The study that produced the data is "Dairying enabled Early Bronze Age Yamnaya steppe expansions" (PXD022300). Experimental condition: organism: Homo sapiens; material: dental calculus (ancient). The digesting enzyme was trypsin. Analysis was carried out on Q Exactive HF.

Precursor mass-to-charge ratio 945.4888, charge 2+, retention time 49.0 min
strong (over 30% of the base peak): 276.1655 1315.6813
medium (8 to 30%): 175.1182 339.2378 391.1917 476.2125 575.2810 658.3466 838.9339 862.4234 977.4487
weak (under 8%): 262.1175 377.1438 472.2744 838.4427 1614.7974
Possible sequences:
  VDFNVPLKDGVVTDDTR	confident, 99%
Modifications: none
Calculated mass: 1888.9531 Da
Share of listed intensity explained: 96%
Cleavages seen: 7 of 16
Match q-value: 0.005
Neutral mass: 1888.963 Da
Order not shown by the fragments: V1-N4, P6-K8, G10-D14
Peaks accounted for: 175.1182: y1, 276.1655: y2, 391.1917: y3, 862.4234: y8, 977.4487: y9, 1315.6813: y12, 658.3466: y12++, 476.2125: b4, 575.2810: b5, 1614.7974: b15, 262.1175: int FN, 339.2378: int PLK, 377.1438: int DFN